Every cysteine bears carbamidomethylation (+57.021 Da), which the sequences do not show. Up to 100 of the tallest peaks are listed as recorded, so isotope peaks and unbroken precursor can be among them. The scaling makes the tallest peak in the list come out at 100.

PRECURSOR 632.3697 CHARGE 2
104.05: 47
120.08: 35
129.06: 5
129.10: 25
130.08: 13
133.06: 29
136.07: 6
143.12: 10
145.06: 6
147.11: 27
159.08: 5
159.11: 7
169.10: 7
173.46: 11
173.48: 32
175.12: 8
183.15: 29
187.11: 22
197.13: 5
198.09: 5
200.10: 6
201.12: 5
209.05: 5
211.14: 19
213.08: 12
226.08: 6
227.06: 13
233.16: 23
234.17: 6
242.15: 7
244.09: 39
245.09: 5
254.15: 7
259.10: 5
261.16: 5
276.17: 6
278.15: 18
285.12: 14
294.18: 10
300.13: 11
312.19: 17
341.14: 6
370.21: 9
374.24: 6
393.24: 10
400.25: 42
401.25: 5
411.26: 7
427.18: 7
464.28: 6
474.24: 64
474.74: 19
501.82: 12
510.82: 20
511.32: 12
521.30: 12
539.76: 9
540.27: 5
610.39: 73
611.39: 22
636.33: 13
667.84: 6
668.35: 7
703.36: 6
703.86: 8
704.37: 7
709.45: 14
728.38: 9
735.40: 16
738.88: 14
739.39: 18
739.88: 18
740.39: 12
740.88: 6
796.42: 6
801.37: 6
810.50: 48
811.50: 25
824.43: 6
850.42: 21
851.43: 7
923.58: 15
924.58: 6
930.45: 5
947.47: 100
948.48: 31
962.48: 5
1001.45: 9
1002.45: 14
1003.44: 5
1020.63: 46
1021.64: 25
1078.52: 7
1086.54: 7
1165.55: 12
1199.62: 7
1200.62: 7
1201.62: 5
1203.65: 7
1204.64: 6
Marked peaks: y1-H2O at 129.10, y1-NH3 at 130.08, y1 at 147.11, b2-H2O at 226.08, b2-NH3 at 227.06, b2 at 244.09, b2 iso1 at 245.09, internal-PGV at 254.15, internal-PLT-H2O at 294.18, internal-PLT at 312.19, b3 at 341.14, y4 at 400.25, y4 iso1 at 401.25, internal-PLTV at 411.26, internal-PLPGV at 464.28, y10-H2O^2+ at 501.82, y10^2+ at 510.82, y10^2+ iso1 at 511.32, y6 at 610.39, y6 iso1 at 611.39, b6-H2O at 636.33, y7 at 709.45, y8 at 810.50, y8 iso1 at 811.50, y9 at 923.58, y9 iso1 at 924.58, y10 at 1020.63, y10 iso1 at 1021.64
Plausible peptides:
1. DQPLTVPLPGVK	99%
Elemental formula: C58H98N14O17
Precursor mass error: +1.1 ppm
Intensity explained: 37%
Backbone bonds with an ion: 7 of 11
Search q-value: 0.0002
From protein: Cytochrome b-c1 complex subunit 2, mitochondrial (H4Q32_016828, A0ABQ8MA21)
Residues: 50-61
Organism: Labeo rohita
Probable co-eluting peptide: VSMPDVDFNLK (2+, m/z 632.82): b2 at 187.11, y3 at 374.24, y4 at 521.30, y6 at 735.40, y7 at 850.42, y8 at 947.47, y9 at 1078.52

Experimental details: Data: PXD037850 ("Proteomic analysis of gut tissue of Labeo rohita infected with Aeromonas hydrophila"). The origin of the sample is Labeo rohita. Conditions of this sample: material: intestine tissue; treatment: vehicle (PBS injection); time: 48 hours post infection. Enzyme: trypsin. These are HCD spectra acquired on Orbitrap Fusion.